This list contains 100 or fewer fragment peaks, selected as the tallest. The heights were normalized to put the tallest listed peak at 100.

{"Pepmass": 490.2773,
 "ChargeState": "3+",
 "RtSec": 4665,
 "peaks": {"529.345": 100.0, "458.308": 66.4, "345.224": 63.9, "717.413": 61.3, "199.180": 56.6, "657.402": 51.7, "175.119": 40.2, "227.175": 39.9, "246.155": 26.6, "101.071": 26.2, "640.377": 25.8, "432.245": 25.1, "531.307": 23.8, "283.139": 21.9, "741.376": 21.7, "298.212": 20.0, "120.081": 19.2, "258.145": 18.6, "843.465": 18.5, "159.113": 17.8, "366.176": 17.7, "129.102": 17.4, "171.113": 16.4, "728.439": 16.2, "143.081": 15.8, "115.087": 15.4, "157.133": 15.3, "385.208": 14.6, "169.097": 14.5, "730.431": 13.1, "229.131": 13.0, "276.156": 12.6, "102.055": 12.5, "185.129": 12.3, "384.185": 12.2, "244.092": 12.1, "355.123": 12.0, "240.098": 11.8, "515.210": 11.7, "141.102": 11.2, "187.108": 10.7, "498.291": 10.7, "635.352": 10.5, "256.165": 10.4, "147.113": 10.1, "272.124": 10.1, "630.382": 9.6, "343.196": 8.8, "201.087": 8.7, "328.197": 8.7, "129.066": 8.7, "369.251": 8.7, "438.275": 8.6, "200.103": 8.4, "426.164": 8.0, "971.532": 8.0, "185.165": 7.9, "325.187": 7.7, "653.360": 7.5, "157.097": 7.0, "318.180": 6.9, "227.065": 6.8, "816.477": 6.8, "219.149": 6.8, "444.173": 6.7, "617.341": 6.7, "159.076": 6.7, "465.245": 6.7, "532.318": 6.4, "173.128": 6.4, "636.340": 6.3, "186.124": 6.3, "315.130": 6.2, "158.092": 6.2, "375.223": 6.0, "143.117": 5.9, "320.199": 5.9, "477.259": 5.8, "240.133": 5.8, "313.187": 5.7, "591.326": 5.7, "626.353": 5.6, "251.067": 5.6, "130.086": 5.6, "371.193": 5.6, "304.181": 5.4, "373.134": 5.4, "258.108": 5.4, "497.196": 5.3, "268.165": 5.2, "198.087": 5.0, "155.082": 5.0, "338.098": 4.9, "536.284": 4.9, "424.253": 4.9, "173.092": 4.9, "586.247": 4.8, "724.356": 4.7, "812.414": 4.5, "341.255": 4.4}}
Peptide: LLAAEQDAQAIVAR 99%
Modifications: none | Molecular formula: C63H109N19O21 | Calculated mass: 1467.8045 Da | Precursor error: +3.8 ppm | Cleavages seen: 12 of 13 | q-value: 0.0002 | Organism: Chlorella vulgaris | Precursor neutral mass: 1467.810 Da | Residues whose order the peaks leave open: none
Explained peaks:
101.071  immonium Q
102.055  immonium E
115.087  int AA-CO
143.081  int AA
143.117  int VA-CO
157.133  int LA-CO
158.092  y1-NH3
171.113  int VA
173.092  int AE-CO
175.119  y1
185.129  int LA
199.180  a2
200.103  int AQ
201.087  int AE
227.175  b2
229.131  y2-NH3
240.098  int EQ-H2O
244.092  int QD
246.155  y2
256.165  int LAA
258.108  int EQ
272.124  int AAE
298.212  b3
313.187  int QAI
315.130  int QDA
328.197  y3-NH3
341.255  a4
345.224  y3
355.123  int EQD-H2O
369.251  b4
373.134  int EQD
385.208  int LAAE
444.173  int AEQD
458.308  y4
477.259  y9-H2O++
498.291  b5
529.345  y5
626.353  b6
640.377  y6-NH3
657.402  y6
724.356  b7-NH3
728.439  y7
741.376  b7
812.414  b8
843.465  y8
971.532  y9

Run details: Sample from Chlorella vulgaris. Recorded for this sample: material: whole cells; treatment: spark discharge; extract: pellet; time: directly processed. Protein cleavage by trypsin. How were the spectra acquired? On Q Exactive, using HCD.